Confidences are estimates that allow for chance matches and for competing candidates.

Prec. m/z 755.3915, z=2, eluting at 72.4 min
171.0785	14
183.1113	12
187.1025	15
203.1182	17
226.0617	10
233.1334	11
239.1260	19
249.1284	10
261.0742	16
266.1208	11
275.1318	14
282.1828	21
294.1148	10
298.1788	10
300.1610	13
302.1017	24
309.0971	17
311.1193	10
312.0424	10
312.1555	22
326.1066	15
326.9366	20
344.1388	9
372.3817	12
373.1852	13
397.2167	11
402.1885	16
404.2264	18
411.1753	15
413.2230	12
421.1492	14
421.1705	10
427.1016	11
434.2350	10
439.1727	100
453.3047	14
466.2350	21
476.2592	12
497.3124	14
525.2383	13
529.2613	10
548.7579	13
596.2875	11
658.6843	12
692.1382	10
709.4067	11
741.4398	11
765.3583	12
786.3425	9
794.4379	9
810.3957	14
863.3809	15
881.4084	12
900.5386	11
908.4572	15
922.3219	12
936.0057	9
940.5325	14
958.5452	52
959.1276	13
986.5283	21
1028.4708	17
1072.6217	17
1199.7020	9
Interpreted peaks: 434.2350 y3, 958.5452 y9, 1199.7020 y11, 311.1193 b2, 439.1727 b3, 940.5325 y9-H2O, 421.1705 b3-H2O, 411.1753 a3, 298.1788 int. PTV
Match: [+42.0106]-MHQIPTVGLGTWK (confidence 90%)
Modified residues: acetylation on the N-terminus; Intensity explained: 23%; Protein: 1,5-anhydro-D-fructose reductase (Akr1e2, Q5U1Y4); Location: 1-13; Organism: Rattus norvegicus; Precursor neutral mass: 1508.768 Da; Order taken from the database: M1-H2, P5-G10, T11-K13

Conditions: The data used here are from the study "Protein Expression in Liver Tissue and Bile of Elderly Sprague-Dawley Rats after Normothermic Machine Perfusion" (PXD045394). The biological source of the sample is Rattus norvegicus. Experimental condition: strain: Sprague-Dawley; material: liver tissue. The digesting enzyme was trypsin. Spectrometer: impact II.